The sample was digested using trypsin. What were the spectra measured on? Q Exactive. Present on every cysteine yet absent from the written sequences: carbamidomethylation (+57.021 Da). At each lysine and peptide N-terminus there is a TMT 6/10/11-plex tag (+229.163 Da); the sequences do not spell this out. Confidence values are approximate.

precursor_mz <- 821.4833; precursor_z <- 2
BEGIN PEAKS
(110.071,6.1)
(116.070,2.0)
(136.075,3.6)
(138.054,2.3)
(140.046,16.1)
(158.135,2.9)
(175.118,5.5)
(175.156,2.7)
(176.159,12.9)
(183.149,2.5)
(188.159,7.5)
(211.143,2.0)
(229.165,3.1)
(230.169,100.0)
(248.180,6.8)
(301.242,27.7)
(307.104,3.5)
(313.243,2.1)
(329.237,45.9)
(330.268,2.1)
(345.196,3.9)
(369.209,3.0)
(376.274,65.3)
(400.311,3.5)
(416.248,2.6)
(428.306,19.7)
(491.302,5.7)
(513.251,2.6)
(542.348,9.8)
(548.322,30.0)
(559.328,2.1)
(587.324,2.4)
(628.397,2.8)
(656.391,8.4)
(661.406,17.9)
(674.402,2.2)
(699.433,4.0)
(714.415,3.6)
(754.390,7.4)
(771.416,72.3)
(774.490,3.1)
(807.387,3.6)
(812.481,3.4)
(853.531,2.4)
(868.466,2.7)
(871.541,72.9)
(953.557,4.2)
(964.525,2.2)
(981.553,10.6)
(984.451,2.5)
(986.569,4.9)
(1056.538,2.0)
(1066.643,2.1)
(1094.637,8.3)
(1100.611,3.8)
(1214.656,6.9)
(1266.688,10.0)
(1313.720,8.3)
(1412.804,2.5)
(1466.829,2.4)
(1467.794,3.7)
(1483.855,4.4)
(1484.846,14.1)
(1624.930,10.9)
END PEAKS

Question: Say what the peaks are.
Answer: 183.149 = PI-CO internal | 211.143 = PI internal | 230.169 = whole tag | 301.242 = a1 | 329.237 = b1 | 376.274 = y1 | 400.311 = a2 | 428.306 = b2 | 491.302 = y2 | 542.348 = b3 | 548.322 = y3 | 628.397 = a4 | 656.391 = b4 | 661.406 = y4 | 754.390 = b5-NH3 | 771.416 = b5 | 774.490 = y5 | 812.481 = precursor-H2O++ | 853.531 = y6-H2O | 868.466 = b6 | 871.541 = y6 | 953.557 = a7 | 964.525 = b7-NH3 | 981.553 = b7 | 986.569 = y7 | 1066.643 = a8 | 1094.637 = b8 | 1100.611 = y8 | 1214.656 = y9 | 1266.688 = b10 | 1313.720 = y10

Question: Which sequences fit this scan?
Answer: VVNNDPIIGDK 0.99

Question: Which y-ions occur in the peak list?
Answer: y1, y2, y3, y4, y5, y6, y7, y8, y9 and y10.

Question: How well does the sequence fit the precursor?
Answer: With a calculated m/z of 821.4824, the error comes to +1.1 ppm.